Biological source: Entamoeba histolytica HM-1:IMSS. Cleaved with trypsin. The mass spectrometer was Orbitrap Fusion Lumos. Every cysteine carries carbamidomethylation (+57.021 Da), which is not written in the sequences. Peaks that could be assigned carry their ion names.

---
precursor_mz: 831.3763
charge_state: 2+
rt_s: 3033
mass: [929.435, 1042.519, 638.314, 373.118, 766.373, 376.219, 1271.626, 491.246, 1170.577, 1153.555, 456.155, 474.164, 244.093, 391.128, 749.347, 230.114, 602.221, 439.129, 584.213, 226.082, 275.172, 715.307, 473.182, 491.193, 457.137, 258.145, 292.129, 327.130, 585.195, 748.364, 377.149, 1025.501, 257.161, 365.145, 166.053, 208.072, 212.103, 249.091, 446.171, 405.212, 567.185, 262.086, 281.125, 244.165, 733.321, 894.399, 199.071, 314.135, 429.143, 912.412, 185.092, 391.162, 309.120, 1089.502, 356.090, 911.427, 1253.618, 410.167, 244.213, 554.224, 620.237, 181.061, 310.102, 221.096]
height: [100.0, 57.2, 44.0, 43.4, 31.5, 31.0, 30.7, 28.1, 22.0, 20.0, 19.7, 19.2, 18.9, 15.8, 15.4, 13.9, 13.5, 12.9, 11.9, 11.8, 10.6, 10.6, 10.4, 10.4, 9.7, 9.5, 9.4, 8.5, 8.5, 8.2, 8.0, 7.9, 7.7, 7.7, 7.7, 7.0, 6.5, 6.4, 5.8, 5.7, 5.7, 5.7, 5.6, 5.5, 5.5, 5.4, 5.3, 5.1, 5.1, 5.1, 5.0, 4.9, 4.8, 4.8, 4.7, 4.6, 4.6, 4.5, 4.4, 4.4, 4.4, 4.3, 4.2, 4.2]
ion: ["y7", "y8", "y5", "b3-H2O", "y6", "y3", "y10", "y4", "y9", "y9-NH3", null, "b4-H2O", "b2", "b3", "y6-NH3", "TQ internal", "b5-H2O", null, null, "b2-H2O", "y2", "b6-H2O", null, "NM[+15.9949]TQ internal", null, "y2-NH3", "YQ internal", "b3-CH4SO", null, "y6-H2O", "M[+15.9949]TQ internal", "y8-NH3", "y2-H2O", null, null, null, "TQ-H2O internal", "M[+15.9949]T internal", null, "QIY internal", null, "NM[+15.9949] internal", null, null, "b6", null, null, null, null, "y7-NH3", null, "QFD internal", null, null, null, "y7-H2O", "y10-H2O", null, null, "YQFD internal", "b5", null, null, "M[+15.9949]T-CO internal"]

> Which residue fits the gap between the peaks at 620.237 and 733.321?
The residue mass of leucine or isoleucine (L/I) is 113.084, which matches the gap of 113.084.

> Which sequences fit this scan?
ENM[+15.9949]TQIYQFDTQK (prob. 99%)